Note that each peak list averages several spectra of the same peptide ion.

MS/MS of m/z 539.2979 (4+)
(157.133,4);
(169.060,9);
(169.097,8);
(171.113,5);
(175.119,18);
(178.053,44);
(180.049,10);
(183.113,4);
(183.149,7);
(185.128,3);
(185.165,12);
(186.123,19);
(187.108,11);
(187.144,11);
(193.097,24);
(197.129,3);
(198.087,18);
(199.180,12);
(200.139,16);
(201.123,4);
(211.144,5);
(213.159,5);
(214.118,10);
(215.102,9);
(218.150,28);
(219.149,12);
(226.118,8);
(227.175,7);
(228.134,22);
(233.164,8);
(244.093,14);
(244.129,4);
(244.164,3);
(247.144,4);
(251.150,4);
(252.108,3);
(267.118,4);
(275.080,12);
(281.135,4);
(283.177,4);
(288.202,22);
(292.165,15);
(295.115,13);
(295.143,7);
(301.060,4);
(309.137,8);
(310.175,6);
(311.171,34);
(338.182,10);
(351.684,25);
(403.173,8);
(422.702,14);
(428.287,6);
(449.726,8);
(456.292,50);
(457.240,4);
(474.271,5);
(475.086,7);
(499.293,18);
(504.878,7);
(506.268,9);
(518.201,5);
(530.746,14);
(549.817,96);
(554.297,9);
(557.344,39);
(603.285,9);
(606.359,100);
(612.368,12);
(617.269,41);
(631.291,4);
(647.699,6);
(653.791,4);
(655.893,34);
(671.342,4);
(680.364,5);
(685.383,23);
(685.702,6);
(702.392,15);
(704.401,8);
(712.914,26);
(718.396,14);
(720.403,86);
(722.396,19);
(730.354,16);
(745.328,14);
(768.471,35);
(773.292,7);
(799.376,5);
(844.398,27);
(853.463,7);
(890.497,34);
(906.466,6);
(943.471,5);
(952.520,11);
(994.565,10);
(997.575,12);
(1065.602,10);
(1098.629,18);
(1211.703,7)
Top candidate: VDKGGC[+57.0215]INVLTTQRPSPLAK
Estimated confidence: 0.99
Other contenders: none close
PTMs: carbamidomethylation on C6 | Elemental formula: C92H160N28O29S | Share of listed intensity explained: 39% | Residues whose order the peaks leave open: K3-G5, T12-Q13, P15-S16, P17-L18, A19-K20
Annotation: {"218.150": "y2+", "428.287": "y4+", "612.368": "y6+", "768.471": "y7+", "997.575": "y9+", "499.293": "y9++", "1098.629": "y10+", "549.817": "y10++", "1211.703": "y11+", "606.359": "y11++", "655.893": "y12++", "712.914": "y13++", "685.702": "y19+++", "215.102": "b2+", "457.240": "b5+", "617.269": "b6+", "309.137": "b6++", "730.354": "b7+", "844.398": "b8+", "422.702": "b8++", "943.471": "b9+", "200.139": "y2-H2O+", "201.123": "y2-NH3+", "704.401": "y13-NH3++", "187.108": "a2+", "275.080": "int. GGC[+57.0215]", "403.173": "int. KGGC[+57.0215]"}

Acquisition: The specimen is from Escherichia coli. Fragmentation was done with HCD.